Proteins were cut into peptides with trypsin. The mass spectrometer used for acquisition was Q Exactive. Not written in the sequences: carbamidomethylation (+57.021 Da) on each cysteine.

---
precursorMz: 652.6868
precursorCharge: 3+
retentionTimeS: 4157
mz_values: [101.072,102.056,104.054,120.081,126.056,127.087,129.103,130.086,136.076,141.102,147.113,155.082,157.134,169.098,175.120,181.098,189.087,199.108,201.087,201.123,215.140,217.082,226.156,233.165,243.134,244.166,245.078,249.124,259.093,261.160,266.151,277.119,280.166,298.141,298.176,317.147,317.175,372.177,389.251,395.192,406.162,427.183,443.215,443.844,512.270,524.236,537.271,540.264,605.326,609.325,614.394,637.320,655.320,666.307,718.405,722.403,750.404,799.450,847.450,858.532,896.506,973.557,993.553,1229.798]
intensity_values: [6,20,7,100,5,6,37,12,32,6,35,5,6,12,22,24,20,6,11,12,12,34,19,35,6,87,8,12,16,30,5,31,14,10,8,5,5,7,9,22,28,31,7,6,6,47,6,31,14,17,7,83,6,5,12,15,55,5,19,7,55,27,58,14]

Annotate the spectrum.
147.113 y1, 244.166 y2, 799.450 y7, 896.506 y8, 993.553 y9, 261.160 b2, 537.271 b4, 666.307 b5, 129.103 y1-H2O, 130.086 y1-NH3, 226.156 y2-H2O, 233.165 a2, 266.151 int PPA, 280.166 int PTV-H2O, 298.141 int PAE, 298.176 int PTV, 372.177 int EEI, 395.192 int PPAE, 406.162 int FEE, 427.183 int PAEE, 443.215 int AEEI, 524.236 int PPAEE, 540.264 int PAEEI, 637.320 int PPAEEI, 102.056 imm E, 120.081 imm F

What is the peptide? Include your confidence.
FLFEEPTVPPAEEIIPK
Est. probability: 99%
Alternatives: n/a

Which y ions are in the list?
y1, y2, y7, y8 and y9.

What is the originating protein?
Glutamate--tRNA ligase (gltX, A0AA87NMK8, Treponema medium), residues 402 to 418.

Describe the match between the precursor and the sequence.
We calculate m/z 652.6837, so the error is +4.8 ppm.